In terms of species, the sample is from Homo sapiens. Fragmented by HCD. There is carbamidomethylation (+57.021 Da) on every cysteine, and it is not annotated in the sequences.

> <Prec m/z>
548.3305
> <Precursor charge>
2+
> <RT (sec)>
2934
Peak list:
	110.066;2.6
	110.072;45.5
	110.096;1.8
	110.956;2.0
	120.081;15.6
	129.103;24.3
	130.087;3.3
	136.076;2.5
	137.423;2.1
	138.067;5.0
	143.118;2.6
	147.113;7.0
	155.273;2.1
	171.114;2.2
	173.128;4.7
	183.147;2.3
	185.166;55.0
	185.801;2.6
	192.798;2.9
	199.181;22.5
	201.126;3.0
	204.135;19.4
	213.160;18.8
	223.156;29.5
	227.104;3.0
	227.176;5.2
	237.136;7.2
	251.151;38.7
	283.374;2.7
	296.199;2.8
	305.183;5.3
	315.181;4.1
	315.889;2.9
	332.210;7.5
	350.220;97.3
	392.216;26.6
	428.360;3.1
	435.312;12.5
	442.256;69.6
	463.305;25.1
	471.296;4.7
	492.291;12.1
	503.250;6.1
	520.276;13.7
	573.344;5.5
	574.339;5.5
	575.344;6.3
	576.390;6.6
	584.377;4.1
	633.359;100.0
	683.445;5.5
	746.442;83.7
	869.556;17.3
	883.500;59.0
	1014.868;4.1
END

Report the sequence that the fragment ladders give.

The precursor at m/z 548.3305 with charge 2+ has a neutral mass of 1094.646 Da.

The y ladder begins at 19.018 (water plus a proton) and is read from the C-terminus:
y1 147.113: +128.095 = K
y2 204.135: +57.022 = G
y3 305.183: +101.048 = T
y4 392.216: +87.033 = S
y5 520.276: +128.060 = Q
y6 633.359: +113.083 = L/I
y7 746.442: +113.083 = L/I
y8 883.500: +137.058 = H
Taking the last y ion from MH+ leaves 212.15 = possibly L/I + V

The b ladder begins at 1.007 (a proton) and is read from the N-terminus:
b2 213.160: +212.153 = possibly L/I + V
b3 350.220: +137.060 = H
b4 463.305: +113.085 = L/I
b5 576.390: +113.085 = L/I

The steps fix [212.153]HLLQSTGK, where a mass stands for residues that they leave open. Any L could be I.

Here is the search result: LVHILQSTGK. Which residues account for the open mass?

LV weighs 212.152, for the gap of 212.153.
Peptide mass: 1094.645 Da (calculated).

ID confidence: confident, 99%
Annotation:
147.11  y1
204.14  y2
305.18  y3
392.22  y4
520.28  y5
633.36  y6
746.44  y7
883.50  y8
442.26  y8(2+)
213.16  b2
350.22  b3
463.31  b4
576.39  b5
129.10  y1-18
130.09  y1-17
503.25  y5-17
332.21  b3-18
185.17  a2
435.31  a4
199.18  internal IL-28
223.16  internal HI-28
227.18  internal IL
237.14  internal VH
251.15  internal HI
492.29  internal HILQ
110.07  Imm-H